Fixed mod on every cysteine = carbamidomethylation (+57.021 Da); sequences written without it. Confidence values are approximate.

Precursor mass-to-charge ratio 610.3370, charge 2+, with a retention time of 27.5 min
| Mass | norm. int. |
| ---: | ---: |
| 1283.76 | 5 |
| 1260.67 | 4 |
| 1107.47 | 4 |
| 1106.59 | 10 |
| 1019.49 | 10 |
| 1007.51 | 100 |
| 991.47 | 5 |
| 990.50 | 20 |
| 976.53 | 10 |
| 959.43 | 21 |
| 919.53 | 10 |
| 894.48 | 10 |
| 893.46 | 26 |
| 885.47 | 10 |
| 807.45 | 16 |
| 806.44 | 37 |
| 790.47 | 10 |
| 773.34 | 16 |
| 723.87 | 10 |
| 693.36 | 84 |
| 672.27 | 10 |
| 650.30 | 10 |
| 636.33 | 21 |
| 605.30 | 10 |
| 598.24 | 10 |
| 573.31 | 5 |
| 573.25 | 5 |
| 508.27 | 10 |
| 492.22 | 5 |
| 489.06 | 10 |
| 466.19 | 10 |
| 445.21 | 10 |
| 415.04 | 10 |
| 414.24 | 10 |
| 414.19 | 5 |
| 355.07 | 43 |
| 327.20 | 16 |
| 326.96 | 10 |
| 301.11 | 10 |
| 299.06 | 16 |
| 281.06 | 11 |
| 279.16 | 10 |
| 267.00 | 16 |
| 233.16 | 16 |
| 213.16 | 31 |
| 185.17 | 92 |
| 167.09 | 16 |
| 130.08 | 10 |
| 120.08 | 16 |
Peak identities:
508.27 y4+
636.33 y5+ +Q
693.36 y6+ +G
806.44 y7+ +L
893.46 y8+ +S
1007.51 y9+ +N
1106.59 y10+ +V
213.16 b2+ +LV
327.20 b3+ +N
130.08 y1-NH3+
990.50 y9-NH3+
185.17 a2+
414.19 internal LGQD
Proposed peptide: LVNSLGQDFVK - secure
Mods: none | Matched intensity: 53% | Protein: Glycosyltransferase (UGT85K8, A0A067XTK2) | Protein positions: 53-63 | Measured neutral mass: 1218.659 Da | Residues the ladder does not order: D8-K11

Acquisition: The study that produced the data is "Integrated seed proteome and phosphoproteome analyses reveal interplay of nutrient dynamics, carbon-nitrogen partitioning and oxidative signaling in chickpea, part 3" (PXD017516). Source organism: Cicer arietinum. Protease: trypsin. MS instrument: TripleTOF 6600.